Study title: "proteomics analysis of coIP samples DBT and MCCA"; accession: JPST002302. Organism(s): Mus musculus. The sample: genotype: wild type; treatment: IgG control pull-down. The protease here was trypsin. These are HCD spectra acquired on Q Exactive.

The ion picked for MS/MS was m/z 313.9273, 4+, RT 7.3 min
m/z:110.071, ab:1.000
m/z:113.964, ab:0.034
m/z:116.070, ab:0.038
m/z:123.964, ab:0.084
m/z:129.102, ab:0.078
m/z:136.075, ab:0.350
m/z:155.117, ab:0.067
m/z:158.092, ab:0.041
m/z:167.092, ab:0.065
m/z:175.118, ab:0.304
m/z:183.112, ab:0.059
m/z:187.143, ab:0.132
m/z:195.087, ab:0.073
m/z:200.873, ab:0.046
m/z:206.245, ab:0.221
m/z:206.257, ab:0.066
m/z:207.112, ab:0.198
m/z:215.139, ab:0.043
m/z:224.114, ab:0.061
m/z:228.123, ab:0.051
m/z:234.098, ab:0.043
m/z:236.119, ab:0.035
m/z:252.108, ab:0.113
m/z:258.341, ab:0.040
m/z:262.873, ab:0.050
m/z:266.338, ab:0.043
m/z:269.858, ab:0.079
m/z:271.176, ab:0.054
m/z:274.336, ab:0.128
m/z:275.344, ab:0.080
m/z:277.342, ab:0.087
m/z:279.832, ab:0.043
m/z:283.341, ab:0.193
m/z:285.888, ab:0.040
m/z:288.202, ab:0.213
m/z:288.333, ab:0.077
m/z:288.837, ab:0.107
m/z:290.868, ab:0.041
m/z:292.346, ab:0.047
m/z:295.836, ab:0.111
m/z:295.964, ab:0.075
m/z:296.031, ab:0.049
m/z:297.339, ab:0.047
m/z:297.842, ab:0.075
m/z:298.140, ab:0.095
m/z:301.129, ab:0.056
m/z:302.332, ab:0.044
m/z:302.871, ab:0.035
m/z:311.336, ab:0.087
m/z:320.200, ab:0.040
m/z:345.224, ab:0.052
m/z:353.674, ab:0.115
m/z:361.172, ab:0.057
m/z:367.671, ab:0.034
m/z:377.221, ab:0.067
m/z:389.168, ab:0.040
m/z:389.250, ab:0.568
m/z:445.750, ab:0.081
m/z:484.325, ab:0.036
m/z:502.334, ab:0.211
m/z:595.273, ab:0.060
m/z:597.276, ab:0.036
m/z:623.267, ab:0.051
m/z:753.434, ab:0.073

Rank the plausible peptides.
KAYHGGHLTIR
How sure: 99%

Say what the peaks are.
110.071 H immonium
389.250 y3
136.075 Y immonium
175.118 y1
288.202 y2
502.334 y4
187.143 int(LT-28)
252.108 int(HGG)
445.750 y8^2
753.434 y7
195.087 int(HG)
377.221 y7^2
167.092 int(HG-28)
183.112 b2-17
301.129 int(YH)
271.176 y2-17
215.139 int(LT)
158.092 y1-17
320.200 y5^2
389.168 int(HGGH)
597.276 b6-17
484.325 y4-18
367.671 b7-17^2

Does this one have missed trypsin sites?
1 missed: after K1.

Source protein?
Small ribosomal subunit protein bS16m (Mrps16, Q9CPX7), residues 10 to 20.

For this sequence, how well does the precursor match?
The expected m/z is 313.9282, making the error -2.8 ppm.

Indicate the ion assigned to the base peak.
m/z 110.071 is assigned as H immonium, that is, the immonium ion of histidine.